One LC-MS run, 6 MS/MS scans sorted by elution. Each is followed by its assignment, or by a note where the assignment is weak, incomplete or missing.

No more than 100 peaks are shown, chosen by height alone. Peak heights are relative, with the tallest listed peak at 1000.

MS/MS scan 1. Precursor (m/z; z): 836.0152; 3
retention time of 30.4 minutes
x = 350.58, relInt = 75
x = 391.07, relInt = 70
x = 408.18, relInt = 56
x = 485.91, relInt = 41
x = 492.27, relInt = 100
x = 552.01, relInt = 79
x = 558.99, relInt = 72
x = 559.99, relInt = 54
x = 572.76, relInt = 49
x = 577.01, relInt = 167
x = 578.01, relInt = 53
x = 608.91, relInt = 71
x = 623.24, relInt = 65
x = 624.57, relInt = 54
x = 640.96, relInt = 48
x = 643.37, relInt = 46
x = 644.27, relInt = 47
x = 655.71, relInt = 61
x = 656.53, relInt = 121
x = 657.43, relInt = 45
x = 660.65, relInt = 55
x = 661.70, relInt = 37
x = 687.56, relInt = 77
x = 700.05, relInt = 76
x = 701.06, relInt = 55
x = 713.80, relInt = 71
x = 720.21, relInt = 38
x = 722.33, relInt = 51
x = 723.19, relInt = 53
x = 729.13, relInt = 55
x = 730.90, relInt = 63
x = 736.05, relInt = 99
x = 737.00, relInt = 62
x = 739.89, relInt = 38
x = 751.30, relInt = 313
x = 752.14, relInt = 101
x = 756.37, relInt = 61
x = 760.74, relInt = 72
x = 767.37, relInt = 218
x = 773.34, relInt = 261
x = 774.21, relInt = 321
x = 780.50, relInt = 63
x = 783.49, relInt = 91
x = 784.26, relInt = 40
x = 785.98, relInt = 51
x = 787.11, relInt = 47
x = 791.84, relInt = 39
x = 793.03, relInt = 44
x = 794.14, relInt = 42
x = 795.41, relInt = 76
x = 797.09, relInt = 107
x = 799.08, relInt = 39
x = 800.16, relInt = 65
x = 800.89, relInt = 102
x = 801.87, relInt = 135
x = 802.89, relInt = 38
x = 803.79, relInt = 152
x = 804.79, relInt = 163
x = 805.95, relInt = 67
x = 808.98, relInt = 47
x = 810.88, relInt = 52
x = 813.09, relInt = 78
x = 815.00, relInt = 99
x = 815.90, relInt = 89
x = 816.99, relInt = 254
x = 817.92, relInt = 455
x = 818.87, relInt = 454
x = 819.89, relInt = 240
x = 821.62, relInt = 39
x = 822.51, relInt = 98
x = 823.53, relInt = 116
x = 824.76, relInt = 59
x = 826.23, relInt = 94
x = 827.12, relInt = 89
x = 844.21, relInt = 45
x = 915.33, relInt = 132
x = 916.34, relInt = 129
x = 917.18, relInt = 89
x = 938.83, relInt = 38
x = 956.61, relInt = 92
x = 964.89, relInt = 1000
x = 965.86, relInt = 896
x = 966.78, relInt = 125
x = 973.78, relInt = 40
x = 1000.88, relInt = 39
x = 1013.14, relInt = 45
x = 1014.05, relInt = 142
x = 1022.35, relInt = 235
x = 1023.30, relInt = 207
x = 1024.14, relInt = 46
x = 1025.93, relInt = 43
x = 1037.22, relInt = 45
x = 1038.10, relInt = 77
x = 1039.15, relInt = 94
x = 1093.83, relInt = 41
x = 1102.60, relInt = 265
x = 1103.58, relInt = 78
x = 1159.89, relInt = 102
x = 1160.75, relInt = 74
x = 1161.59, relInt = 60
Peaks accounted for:
y9++	492.27
b5+	577.01
b5+ isotope	578.01
y5+	643.37
y13++	767.37
y14-H2O++	822.51
b8-H2O+	826.23
b8+	844.21
y17++	964.89
y18++	1022.35
y19++	1102.60
y20++	1159.89
Top candidate: DADC(+57.02)DPGLQC(+57.02)ETC(+57.02)PAN(+0.98)GNTRPR at M+1, very low, 25%

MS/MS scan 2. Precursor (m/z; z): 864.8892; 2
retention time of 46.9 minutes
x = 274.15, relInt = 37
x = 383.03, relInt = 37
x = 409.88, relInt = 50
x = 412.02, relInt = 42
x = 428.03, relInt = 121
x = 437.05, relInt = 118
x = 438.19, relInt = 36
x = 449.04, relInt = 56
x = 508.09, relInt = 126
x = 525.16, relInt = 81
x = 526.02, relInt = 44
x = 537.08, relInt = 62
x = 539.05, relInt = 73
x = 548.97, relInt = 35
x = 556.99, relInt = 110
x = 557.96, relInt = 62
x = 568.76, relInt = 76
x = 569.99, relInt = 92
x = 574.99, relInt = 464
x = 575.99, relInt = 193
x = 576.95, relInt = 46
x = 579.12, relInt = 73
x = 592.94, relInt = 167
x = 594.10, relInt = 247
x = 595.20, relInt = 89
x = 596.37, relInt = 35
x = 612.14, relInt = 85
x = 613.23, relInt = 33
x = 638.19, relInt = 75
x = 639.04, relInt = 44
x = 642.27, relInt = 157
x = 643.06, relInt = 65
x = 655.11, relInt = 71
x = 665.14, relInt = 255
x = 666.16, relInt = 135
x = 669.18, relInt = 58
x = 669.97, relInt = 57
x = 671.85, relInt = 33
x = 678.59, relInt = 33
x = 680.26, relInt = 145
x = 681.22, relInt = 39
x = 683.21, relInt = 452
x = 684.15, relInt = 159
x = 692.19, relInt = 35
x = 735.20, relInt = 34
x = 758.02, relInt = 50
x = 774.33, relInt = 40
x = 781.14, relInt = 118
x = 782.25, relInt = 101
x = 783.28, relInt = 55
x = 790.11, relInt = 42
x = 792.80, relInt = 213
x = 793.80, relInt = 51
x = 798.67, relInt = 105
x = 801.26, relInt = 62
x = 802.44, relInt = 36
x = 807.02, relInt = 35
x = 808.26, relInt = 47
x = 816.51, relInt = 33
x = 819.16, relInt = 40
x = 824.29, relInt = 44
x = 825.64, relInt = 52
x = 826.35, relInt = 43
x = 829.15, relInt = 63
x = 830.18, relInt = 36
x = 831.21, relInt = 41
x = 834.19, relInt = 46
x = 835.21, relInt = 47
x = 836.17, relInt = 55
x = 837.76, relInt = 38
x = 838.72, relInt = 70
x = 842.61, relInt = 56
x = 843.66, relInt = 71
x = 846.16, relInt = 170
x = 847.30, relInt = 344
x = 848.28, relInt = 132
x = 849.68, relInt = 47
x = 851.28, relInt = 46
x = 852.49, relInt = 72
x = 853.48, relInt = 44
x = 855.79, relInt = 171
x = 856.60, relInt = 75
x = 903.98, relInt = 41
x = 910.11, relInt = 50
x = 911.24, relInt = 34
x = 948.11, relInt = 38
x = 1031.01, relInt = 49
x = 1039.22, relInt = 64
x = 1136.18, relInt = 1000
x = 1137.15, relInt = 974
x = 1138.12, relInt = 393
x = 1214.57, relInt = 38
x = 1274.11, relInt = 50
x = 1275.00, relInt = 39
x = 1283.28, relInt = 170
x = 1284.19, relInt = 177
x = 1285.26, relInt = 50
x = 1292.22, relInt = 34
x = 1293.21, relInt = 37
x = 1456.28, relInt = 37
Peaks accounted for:
b5-H2O+	428.03
b6-H2O+ or y5-H2O+	574.99
b6+	592.94
y11++	642.27
y6+	680.26
y6+ isotope	681.22
y7+	781.14
y14++	792.80
b8+	819.16
precursor-H2O++	855.79
y8+	910.11
y8+ isotope	911.24
b9+	948.11
y9+	1039.22
y10+ or b11+	1136.18
y11+	1283.28
Top candidate: GSN(+0.98)GEFPEETSAAYLR, fairly high, 95%
Molecular formula: C74H109N19O29 | Cleavages seen: 7 of 15

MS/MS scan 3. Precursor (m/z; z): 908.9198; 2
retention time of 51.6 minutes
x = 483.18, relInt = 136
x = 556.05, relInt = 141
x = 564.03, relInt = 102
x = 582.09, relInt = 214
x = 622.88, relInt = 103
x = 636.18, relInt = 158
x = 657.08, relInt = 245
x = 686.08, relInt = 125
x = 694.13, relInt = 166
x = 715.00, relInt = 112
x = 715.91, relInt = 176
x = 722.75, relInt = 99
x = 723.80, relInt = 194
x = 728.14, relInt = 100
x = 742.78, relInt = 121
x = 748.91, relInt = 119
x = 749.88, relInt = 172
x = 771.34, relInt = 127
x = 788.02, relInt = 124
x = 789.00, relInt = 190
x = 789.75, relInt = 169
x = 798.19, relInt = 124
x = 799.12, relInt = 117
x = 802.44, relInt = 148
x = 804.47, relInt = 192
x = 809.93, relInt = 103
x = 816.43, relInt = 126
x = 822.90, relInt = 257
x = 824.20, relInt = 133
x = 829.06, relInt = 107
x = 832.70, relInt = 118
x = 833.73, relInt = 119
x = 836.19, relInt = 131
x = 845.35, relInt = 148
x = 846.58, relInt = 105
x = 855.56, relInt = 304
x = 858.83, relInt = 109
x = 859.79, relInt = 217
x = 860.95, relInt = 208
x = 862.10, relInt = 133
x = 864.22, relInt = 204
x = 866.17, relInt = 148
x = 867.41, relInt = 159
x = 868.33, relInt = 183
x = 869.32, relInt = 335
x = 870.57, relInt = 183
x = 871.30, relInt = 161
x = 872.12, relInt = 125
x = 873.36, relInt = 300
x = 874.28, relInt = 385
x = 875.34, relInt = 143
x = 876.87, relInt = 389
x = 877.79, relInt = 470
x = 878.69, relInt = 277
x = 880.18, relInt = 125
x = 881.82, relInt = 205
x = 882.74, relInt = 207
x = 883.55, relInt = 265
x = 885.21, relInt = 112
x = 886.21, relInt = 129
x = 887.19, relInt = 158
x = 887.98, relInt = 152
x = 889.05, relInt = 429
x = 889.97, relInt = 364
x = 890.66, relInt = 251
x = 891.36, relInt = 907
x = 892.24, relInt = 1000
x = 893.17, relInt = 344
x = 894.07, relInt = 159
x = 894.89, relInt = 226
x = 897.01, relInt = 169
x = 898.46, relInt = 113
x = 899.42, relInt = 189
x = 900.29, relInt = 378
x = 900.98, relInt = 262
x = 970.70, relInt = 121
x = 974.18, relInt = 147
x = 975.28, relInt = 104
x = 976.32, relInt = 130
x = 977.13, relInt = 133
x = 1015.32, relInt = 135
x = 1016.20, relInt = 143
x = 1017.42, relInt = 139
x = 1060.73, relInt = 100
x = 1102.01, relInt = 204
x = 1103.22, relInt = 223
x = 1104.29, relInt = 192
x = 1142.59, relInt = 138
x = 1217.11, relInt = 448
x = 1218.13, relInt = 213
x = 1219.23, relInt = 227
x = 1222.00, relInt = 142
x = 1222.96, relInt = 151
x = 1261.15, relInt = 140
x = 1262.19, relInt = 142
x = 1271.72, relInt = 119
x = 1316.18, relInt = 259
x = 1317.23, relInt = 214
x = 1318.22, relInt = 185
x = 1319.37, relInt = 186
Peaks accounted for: nothing assigned
Top candidate: unassigned

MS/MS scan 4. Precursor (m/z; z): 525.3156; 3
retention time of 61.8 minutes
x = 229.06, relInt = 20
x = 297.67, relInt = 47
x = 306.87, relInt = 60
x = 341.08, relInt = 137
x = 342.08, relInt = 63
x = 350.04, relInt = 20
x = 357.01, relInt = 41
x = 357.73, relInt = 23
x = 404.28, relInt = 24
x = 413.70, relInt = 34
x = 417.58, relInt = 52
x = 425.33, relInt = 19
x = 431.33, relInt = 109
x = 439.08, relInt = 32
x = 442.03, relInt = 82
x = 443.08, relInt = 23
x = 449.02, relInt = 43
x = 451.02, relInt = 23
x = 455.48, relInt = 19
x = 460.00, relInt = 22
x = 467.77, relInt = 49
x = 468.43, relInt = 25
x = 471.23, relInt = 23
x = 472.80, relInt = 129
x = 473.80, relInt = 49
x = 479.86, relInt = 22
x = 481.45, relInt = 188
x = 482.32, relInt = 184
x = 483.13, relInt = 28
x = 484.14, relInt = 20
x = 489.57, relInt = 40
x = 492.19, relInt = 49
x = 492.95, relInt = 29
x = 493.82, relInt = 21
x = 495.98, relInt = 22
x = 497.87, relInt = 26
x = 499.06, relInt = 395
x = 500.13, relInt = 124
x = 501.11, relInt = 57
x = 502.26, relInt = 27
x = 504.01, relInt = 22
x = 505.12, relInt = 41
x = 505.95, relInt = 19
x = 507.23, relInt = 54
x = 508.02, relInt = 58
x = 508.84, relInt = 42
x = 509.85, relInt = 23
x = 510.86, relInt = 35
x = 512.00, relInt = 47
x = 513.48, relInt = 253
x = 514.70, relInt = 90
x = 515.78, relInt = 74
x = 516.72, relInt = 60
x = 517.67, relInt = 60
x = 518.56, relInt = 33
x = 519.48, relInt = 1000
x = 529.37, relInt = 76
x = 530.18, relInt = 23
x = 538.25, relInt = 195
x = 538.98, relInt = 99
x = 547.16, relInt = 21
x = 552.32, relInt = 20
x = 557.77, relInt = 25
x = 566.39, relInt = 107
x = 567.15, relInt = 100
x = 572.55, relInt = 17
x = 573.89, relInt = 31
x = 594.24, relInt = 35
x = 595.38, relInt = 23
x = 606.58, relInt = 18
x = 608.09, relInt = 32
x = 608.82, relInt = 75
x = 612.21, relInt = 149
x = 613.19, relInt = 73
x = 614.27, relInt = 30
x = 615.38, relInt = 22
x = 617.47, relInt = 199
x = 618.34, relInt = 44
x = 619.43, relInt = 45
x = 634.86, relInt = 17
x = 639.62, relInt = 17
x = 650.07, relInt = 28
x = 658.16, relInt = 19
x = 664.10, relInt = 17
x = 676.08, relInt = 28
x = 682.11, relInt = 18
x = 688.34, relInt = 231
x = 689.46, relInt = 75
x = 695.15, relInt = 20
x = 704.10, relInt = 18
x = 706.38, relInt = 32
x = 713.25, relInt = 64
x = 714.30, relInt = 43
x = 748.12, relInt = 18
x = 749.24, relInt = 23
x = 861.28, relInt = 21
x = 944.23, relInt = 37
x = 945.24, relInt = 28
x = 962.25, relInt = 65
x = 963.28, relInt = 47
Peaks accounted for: nothing assigned
Top candidate: unknown

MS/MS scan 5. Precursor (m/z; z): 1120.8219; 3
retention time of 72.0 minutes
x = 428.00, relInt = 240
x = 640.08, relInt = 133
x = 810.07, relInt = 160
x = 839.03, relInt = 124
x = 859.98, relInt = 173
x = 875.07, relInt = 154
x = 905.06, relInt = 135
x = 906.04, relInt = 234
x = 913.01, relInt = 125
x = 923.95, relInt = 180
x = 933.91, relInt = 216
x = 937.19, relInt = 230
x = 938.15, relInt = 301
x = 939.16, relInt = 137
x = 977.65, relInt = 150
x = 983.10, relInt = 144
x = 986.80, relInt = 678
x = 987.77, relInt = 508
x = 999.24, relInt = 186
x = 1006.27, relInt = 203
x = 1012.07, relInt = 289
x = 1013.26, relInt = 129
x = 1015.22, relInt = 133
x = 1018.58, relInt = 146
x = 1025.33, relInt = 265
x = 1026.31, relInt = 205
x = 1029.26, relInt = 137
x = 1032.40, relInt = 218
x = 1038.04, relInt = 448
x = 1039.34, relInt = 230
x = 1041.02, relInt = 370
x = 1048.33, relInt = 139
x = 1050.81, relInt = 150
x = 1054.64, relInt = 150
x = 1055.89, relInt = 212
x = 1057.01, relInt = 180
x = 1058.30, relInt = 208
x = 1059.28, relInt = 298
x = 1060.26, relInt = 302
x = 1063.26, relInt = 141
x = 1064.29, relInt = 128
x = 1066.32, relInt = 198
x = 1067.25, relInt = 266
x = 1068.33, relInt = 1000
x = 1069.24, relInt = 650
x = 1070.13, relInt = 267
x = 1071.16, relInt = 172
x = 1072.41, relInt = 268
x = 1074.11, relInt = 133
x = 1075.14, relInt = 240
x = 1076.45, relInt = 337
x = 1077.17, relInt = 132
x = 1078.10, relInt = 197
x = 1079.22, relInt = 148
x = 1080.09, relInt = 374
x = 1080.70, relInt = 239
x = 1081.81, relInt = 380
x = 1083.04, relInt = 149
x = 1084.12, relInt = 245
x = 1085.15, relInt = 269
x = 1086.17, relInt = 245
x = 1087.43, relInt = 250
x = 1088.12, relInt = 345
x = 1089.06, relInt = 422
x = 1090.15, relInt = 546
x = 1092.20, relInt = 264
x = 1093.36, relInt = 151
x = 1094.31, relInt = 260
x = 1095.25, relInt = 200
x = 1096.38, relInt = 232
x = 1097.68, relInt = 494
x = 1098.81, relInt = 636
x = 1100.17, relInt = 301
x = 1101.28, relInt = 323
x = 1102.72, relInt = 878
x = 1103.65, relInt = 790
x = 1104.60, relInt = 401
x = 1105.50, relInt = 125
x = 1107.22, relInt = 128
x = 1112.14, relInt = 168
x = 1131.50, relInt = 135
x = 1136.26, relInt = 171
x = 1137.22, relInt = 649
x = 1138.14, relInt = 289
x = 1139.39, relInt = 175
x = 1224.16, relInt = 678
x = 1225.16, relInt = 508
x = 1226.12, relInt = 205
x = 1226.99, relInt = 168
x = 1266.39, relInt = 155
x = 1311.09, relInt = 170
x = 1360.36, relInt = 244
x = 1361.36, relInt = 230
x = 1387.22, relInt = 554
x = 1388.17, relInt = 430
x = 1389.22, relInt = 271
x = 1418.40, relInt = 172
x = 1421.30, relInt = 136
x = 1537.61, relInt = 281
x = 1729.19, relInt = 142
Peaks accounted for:
y5+	640.08
y7+	810.07
b17++	937.19
b18++	986.80
b9+	999.24
y18++	1025.33
b19++	1068.33
b20-H2O++	1102.72
y20++	1131.50
y10+	1137.22
y10+ isotope	1138.14
y11+	1224.16
y11+ isotope	1225.16
b23-H2O++	1266.39
b24++	1311.09
b25++	1360.36
y12+	1387.22
y12+ isotope	1388.17
Top candidate: DGDQDNPEKVPDFVEGMVYSPTEAVC(+57.02)M(+15.99)TGR at M+1, fairly high, 90%
Molecular formula: C140H215N37O53S3 | Cleavages seen: 10 of 29

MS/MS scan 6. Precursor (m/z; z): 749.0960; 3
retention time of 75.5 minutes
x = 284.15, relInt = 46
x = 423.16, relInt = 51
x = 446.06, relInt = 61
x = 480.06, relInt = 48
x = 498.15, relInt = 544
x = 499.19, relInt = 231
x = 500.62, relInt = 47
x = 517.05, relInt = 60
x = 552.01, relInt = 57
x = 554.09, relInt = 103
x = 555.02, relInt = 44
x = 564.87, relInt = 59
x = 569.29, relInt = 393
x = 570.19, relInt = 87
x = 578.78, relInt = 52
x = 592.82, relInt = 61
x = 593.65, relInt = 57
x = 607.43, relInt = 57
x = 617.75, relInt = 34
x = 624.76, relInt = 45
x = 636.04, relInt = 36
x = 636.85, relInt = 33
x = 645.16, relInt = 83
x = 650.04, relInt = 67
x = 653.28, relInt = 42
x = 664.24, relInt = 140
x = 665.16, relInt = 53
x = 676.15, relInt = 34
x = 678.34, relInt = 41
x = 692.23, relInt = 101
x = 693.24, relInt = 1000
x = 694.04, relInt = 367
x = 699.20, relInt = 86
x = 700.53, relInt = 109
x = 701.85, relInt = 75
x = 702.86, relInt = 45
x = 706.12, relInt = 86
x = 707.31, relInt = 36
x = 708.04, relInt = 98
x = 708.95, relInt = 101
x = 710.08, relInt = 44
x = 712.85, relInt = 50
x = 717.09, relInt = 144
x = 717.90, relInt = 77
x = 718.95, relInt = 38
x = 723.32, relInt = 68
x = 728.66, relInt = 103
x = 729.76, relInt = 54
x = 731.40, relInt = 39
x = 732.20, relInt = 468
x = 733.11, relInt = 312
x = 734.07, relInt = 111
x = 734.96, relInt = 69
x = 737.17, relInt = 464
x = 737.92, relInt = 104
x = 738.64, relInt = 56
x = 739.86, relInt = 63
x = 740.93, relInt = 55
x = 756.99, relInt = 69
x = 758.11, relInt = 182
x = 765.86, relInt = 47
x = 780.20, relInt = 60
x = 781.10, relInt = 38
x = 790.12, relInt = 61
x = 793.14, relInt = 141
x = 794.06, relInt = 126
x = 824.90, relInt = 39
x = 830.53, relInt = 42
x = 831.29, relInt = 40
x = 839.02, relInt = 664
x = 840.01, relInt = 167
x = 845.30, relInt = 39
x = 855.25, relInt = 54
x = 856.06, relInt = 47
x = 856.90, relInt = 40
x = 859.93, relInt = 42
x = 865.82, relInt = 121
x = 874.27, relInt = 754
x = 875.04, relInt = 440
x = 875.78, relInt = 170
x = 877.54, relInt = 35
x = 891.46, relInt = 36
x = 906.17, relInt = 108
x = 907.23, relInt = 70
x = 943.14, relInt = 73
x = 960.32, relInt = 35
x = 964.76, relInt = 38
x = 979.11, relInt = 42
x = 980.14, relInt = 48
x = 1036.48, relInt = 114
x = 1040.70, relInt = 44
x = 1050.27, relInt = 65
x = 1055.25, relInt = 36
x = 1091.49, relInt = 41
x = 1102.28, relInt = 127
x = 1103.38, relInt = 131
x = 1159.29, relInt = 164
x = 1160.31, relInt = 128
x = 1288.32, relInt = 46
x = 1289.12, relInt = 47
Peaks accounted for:
y4+	498.15
y4+ isotope	499.19
y5+	569.29
y5+ isotope	570.19
b6+	678.34
b13-NH3++ or b13-H2O++	692.23
y6+	732.20
b15++	839.02
y7+	845.30
b16-NH3++ or b16-H2O++	865.82
b16++	874.27
Top candidate: RVPIIVTGNDFSTLYAPLIR, medium, 80%; else RVPLIVTGNDFSTLYAPLIR, very low, 15%

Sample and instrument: The digesting enzyme was trypsin. Fragmentation used: CID. Fragment masses are of low resolution, good to about 0.5 m/z.